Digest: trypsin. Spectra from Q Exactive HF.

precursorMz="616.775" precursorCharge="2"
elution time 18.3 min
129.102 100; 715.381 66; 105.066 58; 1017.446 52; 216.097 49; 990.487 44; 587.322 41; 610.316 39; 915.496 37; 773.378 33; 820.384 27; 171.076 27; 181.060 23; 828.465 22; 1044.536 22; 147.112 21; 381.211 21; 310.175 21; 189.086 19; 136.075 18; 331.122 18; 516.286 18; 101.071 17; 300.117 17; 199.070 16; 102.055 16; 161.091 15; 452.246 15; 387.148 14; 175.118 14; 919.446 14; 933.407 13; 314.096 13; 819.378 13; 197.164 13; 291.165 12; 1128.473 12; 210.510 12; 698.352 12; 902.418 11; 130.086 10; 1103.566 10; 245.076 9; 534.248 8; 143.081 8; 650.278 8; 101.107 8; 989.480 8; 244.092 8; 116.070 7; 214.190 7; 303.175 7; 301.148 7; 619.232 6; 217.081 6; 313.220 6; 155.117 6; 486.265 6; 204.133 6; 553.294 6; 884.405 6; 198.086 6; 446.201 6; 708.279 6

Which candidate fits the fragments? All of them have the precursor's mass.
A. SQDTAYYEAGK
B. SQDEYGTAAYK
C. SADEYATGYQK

B. The counts of b and y ions that match are 6 for A, 11 for B and 1 for C.

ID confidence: 99%
Fragment annotation: y(1) (147.11) | y(2) (310.18) | y(3) (381.21) | y(4) (452.25) | y(5) (553.29) | y(6) (610.32) | y(7) (773.38) | y(8) (902.42) | y(9) (1017.45) | b(2) (216.10) | b(3) (331.12) | y(1)-H2O (129.10) | y(1)-NH3 (130.09) | y(8)-H2O (884.41) | y(10)-NH3 (1128.47) | b(2)-H2O (198.09) | b(2)-NH3 (199.07) | b(3)-NH3 (314.10) | GTAA internal (301.15) | imm(Q) (101.07) | imm(K) (101.11) | imm(E) (102.06) | imm(Y) (136.08)